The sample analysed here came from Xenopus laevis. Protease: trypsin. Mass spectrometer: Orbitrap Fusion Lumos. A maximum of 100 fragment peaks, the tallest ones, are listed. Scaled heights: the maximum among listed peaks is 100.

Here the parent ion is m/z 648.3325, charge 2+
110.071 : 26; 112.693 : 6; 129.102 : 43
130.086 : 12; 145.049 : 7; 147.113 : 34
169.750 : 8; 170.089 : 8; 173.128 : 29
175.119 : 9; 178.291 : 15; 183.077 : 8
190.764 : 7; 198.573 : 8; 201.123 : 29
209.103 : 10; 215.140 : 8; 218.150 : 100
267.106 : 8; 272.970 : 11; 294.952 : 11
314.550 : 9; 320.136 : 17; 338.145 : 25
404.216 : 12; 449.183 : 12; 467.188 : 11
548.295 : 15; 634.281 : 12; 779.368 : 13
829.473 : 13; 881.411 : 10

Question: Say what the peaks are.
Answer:
147.113	y1 +K
218.150	y2 +A
404.216	y4 +AD
829.473	y8
548.295	y10^2 +HE
338.145	b3 +EAH
467.188	b4 +E
779.368	b7 +QLA
129.102	y1-H2O
130.086	y1-NH3
201.123	y2-NH3
183.077	b2-H2O
320.136	b3-H2O
209.103	int AH
267.106	int HE
110.071	imm(H)

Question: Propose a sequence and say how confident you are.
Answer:
1. EAHEQLAIADAK | 99%

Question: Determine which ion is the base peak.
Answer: At m/z 218.150 the ion is y2, which denotes the last 2 residues (AK), charge 1+.

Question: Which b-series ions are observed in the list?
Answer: b3, b4 and b7.